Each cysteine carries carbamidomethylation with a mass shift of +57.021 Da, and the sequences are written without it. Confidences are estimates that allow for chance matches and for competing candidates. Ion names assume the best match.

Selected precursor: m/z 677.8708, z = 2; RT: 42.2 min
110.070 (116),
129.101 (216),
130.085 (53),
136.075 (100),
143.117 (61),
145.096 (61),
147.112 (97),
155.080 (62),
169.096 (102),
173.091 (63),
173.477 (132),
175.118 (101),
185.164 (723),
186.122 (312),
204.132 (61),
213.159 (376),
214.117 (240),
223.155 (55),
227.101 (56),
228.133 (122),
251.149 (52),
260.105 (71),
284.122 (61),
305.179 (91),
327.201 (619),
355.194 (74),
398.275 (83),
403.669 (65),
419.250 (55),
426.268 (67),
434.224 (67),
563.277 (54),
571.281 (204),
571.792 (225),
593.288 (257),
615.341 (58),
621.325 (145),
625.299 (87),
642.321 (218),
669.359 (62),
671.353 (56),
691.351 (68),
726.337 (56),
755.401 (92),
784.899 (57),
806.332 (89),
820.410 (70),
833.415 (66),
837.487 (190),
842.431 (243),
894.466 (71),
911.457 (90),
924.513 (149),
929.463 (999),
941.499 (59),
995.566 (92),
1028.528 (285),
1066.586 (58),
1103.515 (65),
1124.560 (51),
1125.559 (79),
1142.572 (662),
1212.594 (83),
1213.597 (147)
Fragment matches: 147.11 is y1; 204.13 is y2; 305.18 is y3; 434.22 is y4; 571.28 is y5; 642.32 is y6; 755.40 is y7; 842.43 is y8; 929.46 is y9; 1028.53 is y10; 1142.57 is y11; 571.79 is y11^2; 621.33 is y12^2; 213.16 is b2; 327.20 is b3; 426.27 is b4; 129.10 is y1-18; 130.09 is y1-17; 186.12 is y2-18; 625.30 is y6-17; 911.46 is y9-18; 1124.56 is y11-18; 1125.56 is y11-17; 563.28 is y11-17^2; 185.16 is a2; 398.28 is a4; 669.36 is p-17^2; 214.12 is int(VN); 110.07 is imm. H
Possible identities:
* IVNVSSLAHETGK (prob. 0.99)
Explained intensity: 69%; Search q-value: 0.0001; Precursor neutral mass: 1353.727 Da

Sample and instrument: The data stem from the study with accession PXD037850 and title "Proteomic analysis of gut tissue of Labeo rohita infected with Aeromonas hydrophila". The sample comes from Labeo rohita. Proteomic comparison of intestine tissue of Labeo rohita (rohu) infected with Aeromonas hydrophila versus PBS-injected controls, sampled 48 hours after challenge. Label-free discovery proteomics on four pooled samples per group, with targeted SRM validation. The sample: material: intestine tissue; treatment: vehicle (PBS injection); time: 48 hours post infection. The digesting enzyme was trypsin. Mass spectrometer Orbitrap Fusion, fragmentation HCD.